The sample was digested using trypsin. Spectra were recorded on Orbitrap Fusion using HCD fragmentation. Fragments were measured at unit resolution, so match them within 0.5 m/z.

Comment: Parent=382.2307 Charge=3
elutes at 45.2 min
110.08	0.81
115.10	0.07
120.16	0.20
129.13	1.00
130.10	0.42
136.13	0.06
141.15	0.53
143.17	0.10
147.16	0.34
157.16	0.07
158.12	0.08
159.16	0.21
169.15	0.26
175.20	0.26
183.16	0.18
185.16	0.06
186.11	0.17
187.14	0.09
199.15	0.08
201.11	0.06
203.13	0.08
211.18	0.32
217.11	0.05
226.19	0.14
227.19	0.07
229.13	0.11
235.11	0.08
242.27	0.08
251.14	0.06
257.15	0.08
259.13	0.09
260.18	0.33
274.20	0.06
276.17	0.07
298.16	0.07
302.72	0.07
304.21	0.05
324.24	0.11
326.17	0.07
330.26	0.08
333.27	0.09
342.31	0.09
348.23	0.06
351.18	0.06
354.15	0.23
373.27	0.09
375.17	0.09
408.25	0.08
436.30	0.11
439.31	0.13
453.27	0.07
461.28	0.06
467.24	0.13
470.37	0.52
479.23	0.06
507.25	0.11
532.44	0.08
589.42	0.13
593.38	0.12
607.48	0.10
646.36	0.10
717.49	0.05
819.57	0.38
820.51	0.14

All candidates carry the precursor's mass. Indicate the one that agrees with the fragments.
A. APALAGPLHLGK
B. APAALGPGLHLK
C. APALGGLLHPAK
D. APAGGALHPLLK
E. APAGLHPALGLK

D. The b and y ions that match come to 5 for A, 5 for B, 6 for C, 10 for D and 7 for E.

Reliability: 99%
Assigned peaks: 110.08 = immonium H, 129.13 = y1-H2O, 141.15 = a2, 147.16 = y1, 169.15 = b2, 260.18 = y2, 304.21 = y5^2+, 354.15 = b5, 373.27 = y3, 470.37 = y4, 589.42 = y5-H2O, 607.48 = y5